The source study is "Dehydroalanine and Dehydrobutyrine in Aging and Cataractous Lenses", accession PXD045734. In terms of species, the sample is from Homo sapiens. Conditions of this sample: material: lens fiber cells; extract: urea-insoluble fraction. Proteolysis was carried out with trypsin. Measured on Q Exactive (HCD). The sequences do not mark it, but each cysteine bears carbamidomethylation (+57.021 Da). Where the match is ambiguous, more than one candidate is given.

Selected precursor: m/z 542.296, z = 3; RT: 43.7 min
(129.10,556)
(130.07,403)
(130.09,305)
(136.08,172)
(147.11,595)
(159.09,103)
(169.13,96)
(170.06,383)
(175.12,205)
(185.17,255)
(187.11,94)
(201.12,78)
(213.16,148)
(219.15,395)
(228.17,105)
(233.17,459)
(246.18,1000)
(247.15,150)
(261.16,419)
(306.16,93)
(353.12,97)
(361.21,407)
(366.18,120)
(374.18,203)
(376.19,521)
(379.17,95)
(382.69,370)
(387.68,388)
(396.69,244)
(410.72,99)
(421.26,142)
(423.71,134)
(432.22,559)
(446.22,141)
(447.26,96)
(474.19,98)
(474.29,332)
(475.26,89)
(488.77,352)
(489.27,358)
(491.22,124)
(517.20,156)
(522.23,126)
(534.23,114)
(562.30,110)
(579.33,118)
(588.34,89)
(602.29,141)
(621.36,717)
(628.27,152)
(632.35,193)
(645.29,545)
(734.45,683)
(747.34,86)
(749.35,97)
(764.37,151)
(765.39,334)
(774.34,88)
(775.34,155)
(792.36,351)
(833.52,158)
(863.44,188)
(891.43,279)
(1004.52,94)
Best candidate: (carb)-SDRDKFVIFLDVK
Chance of being right: 65%
Also possible: SDRDK(carb)FVIFLDVK - 20%; something else - 15%
Protein: Alpha-crystallin A chain (CRYAA, P02489)
Protein positions: 66-78
Precursor neutral mass: 1623.866 Da
Assignments under the best match: 147.11: y1 | 246.18: y2 | 361.21: y3 | 474.29: y4 | 621.36: y5 | 734.45: y6 | 833.52: y7 | 517.20: b4 | 645.29: b5 | 792.36: b6 | 396.69: b6^2 | 891.43: b7 | 446.22: b7^2 | 1004.52: b8 | 129.10: y1-18 | 130.09: y1-17 | 228.17: y2-18 | 628.27: b5-17 | 775.34: b6-17 | 387.68: b6-18^2 | 374.18: a3 | 764.37: a6 | 863.44: a7 | 185.17: VI-28 internal | 213.16: VI internal | 219.15: FV-28 internal | 233.17: IF-28 internal | 247.15: FV internal | 261.16: IF internal | 376.19: FLD internal | 475.26: FLDV internal | 489.27: IFLD internal